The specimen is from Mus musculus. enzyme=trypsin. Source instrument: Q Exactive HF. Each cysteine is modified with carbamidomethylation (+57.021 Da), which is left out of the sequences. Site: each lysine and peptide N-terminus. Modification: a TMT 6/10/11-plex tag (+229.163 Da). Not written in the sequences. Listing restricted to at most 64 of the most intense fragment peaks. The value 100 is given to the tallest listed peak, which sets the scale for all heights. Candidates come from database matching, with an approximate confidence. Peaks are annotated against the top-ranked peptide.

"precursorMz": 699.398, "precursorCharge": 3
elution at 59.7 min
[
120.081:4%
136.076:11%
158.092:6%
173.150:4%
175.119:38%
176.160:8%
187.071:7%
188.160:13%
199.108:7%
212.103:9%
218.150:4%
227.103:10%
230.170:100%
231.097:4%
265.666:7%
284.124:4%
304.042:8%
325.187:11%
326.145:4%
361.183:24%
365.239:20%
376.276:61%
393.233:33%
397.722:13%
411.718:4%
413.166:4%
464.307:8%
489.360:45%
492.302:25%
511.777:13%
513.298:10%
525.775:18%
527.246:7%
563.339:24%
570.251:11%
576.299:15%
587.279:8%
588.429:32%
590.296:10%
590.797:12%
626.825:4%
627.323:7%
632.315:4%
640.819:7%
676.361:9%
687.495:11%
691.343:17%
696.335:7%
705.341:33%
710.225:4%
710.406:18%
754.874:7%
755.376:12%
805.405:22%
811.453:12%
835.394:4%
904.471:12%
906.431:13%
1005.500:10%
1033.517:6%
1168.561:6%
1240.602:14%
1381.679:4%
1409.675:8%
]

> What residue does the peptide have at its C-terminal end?
The residue is lysine (K).

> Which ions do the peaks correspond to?
376.276 [y(1) +K], 489.360 [y(2) +I], 588.429 [y(3) +V], 687.495 [y(4) +V], 265.666 [b(3)++ +SGR], 411.718 [b(5)++ +YE], 525.775 [b(7)++ +VE], 590.296 [b(8)++ +E], 640.819 [b(9)++ +T], 1409.675 [b(10) +E], 705.341 [b(10)++], 754.874 [b(11)++ +V], 513.298 [b(3)-NH3], 676.361 [b(4)-NH3], 805.405 [b(5)-NH3], 904.471 [b(6)-NH3], 1033.517 [b(7)-NH3], 696.335 [b(10)-H2O++], 1381.679 [a(10)], 136.076 [immonium Y], 230.170 [tag ion], 590.797 [b(8)++ isotope], 755.376 [b(11)++ isotope]

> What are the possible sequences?
- SGRYEVEETEVVIK - 0.90

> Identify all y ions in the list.
y1, y2, y3 and y4.

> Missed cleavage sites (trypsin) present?
1 in total, after R3.